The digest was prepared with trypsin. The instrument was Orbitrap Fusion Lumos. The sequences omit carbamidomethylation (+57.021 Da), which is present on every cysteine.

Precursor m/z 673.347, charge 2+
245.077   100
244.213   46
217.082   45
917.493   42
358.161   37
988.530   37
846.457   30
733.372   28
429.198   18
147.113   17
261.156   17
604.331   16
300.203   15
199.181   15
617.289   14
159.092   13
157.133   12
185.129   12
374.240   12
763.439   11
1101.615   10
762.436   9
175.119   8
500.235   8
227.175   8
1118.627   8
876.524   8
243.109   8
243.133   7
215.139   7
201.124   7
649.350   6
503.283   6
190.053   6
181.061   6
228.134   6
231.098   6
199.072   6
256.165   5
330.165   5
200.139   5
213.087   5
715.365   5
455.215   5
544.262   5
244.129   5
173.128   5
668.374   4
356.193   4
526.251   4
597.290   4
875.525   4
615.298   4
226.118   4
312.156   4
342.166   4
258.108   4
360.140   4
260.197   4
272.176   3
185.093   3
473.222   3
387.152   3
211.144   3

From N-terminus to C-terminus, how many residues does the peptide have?
Residue count: 12.

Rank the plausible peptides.
1) DELAAIETELNK, confident, 99%

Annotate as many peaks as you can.
m/z 147.11: y1
m/z 157.13: int(LA-CO)
m/z 185.13: int(LA)
m/z 200.14: int(LN-CO)
m/z 213.09: int(ET-H2O)
m/z 215.14: int(EL-CO)
m/z 217.08: a2
m/z 228.13: int(LN)
m/z 231.10: int(ET)
m/z 243.13: int(EL)
m/z 244.13: y2-NH3
m/z 245.08: b2
m/z 256.17: int(LAA)
m/z 261.16: y2
m/z 330.17: a3
m/z 358.16: b3
m/z 360.14: int(ETE)
m/z 374.24: y3
m/z 429.20: b4
m/z 473.22: int(IETE)
m/z 500.24: b5
m/z 503.28: y4
m/z 604.33: y5
m/z 715.37: y6-H2O
m/z 733.37: y6
m/z 846.46: y7
m/z 917.49: y8
m/z 988.53: y9
m/z 1101.62: y10

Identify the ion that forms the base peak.
mz=245.077; ion=b2; description=the first 2 residues (DE), charge 1+